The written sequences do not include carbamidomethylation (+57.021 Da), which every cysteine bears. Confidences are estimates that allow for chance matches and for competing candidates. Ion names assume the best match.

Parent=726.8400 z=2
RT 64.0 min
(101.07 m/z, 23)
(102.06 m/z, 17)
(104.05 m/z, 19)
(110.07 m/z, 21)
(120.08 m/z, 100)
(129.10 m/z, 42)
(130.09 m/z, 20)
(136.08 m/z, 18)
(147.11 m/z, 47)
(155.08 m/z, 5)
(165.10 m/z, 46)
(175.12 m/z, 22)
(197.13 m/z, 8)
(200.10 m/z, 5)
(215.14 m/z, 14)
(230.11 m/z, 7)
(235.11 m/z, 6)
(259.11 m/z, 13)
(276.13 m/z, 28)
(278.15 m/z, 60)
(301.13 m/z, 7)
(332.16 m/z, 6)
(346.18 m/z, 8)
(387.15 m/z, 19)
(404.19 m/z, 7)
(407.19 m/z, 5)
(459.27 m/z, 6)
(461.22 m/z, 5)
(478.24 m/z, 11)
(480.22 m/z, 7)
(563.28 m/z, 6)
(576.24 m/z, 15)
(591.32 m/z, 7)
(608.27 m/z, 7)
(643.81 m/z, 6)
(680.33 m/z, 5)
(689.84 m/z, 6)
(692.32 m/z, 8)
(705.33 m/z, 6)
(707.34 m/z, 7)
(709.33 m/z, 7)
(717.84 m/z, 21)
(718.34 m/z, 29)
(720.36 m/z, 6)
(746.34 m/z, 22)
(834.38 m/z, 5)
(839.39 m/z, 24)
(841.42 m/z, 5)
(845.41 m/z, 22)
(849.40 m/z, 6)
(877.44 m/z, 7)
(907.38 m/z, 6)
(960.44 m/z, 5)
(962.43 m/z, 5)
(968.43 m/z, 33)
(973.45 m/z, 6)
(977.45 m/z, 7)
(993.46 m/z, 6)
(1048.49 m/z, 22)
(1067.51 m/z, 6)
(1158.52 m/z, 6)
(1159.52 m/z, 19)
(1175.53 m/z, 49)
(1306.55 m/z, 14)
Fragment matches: [(147.11, "y(1) +K"), (278.15, "y(2) +M"), (407.19, "y(3) +E"), (478.24, "y(4) +A"), (591.32, "y(5) +L"), (720.36, "y(6) +E"), (849.40, "y(7) +E"), (977.45, "y(8) +Q"), (1048.49, "y(9) +A"), (276.13, "b(2) +FQ"), (404.19, "b(3) +Q"), (129.10, "y(1)-18"), (130.09, "y(1)-17"), (960.44, "y(8)-17"), (1159.52, "y(10)-17"), (643.81, "y(11)-18^2"), (259.11, "b(2)-17"), (717.84, "prec-17^2"), (200.10, "int. QA"), (101.07, "imm. Q"), (102.06, "imm. E"), (104.05, "imm. M"), (120.08, "imm. F"), (718.34, "prec-17^2 M+1")]
Leading candidate: FQQAQEELAEMK via the M+1 peak
Estimated confidence: highly likely, 85%
PTMs: none | Monoisotopic mass: 1450.6762 Da | Bond coverage: 10 of 11 | From protein: Ankycorbin (RAI14, Q9P0K7) | Location: 856-867 | Taxon: Homo sapiens | Order not fixed by the main ion series: F1-Q2

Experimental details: Source species: Homo sapiens. Enzyme: trypsin. Spectra were acquired by HCD fragmentation.